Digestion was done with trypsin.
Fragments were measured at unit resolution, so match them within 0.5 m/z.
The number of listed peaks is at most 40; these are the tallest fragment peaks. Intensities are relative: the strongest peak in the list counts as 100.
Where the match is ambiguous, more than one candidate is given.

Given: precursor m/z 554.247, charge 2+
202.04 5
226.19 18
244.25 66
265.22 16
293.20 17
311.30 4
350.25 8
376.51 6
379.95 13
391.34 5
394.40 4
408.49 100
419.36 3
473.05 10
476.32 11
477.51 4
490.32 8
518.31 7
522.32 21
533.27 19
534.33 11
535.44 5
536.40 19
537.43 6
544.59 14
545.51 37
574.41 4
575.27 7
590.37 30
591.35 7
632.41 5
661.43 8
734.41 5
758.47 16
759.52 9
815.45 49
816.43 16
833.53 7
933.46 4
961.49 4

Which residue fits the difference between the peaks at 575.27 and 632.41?
The residue mass of glycine (G) is 57.02, which matches the gap of 57.14.

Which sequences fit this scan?
- YEGPAGGPGM(+15.99)R	98%

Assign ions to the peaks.
476.32 y4, 533.27 y5, 590.37 y6, 661.43 y7, 758.47 y8, 379.95 y8^2, 815.45 y9, 408.49 y9^2, 473.05 y10^2, 293.20 b2, 350.25 b3, 518.31 b5, 575.27 b6, 632.41 b7, 933.46 b10, 265.22 a2, 419.36 a4, 490.32 a5, 545.51 precursor-H2O^2, 477.51 y4 isotope, 591.35 y6 isotope, 759.52 y8 isotope, 816.43 y9 isotope